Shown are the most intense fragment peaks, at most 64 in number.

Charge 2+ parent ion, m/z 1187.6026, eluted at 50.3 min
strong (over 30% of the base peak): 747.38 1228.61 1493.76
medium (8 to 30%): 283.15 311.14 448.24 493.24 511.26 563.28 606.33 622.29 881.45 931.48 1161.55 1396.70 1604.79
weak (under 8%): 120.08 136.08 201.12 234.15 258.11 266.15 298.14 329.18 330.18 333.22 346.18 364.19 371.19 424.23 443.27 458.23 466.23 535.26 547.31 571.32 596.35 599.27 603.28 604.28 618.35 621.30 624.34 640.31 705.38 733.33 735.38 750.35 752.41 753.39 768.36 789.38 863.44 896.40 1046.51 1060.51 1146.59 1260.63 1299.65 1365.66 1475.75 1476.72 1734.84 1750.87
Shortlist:
1. YFISLQ(deam)QPPAPAEPESAVDVSK: 80%
2. YFISLQQ(deam)PPAPAEPESAVDVSK: 15%
These differ only in where the modification sits.
Protein match: E3 ubiquitin-protein ligase RNF25 (RNF25, Q96BH1)
Taxon: Homo sapiens
Neutral mass: 2373.191 Da
Peaks accounted for for the first candidate: 120.08: imm. F, 136.08: imm. Y, 201.12: internal IS, 234.15: y2, 258.11: internal Q(deam)Q, 266.15: internal PPA, 283.15: a2, 298.14: internal PAE, 311.14: b2, 333.22: y3, 371.19: internal LQ(deam)Q, 424.23: b3, 448.24: y4, 458.23: internal SLQ(deam)Q, 466.23: internal PAPAE, 493.24: b4-H2O, 511.26: b4, 547.31: y5, 563.28: internal PPAPAE, 596.35: a5, 599.27: internal PESAVD, 606.33: b5-H2O, 618.35: y6, 624.34: b5, 705.38: y7, 735.38: b6-H2O, 747.38: y15^2, 753.39: b6, 863.44: b7-H2O, 881.45: b7, 931.48: y9, 1060.51: y10, 1146.59: b10, 1228.61: y12, 1299.65: y13, 1396.70: y14, 1475.75: y15-H2O, 1476.72: y15-NH3, 1493.76: y15, 1604.79: y16-NH3, 1750.87: y17

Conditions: The sample originates from Homo sapiens. Protein cleavage by trypsin. The peptide ions were fragmented by HCD.